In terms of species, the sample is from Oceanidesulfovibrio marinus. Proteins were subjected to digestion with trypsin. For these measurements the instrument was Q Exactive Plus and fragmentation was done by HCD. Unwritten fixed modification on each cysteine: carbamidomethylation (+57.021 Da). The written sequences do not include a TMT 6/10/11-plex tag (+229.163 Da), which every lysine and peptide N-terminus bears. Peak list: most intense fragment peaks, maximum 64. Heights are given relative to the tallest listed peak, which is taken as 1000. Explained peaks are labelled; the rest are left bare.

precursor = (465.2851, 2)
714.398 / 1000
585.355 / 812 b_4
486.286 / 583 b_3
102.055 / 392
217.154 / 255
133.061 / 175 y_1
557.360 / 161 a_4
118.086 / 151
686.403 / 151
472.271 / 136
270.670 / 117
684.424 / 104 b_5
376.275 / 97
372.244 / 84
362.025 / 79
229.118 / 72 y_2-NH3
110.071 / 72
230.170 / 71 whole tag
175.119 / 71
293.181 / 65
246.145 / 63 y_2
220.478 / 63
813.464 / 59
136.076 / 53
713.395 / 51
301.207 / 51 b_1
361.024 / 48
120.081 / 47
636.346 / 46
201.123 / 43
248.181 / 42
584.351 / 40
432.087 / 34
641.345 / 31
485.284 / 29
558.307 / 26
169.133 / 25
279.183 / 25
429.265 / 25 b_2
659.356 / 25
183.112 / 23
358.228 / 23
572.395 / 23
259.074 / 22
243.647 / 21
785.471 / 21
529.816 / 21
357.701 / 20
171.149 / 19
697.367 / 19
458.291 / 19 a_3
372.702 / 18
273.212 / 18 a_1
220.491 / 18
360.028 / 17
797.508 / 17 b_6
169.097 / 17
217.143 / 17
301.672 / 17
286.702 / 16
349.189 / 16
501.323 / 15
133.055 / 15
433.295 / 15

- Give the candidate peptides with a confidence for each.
  1. AQGVVLN, 98%

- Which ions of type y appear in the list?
  y1 and y2.

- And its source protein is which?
  Fructose-bisphosphate aldolase (E8L03_15230, A0ABX6NHT3), residues 51 to 57 (not unique: other genes encoding it, 1).

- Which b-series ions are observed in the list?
  b1, b2, b3, b4, b5 and b6.

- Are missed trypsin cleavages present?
  Count: 0.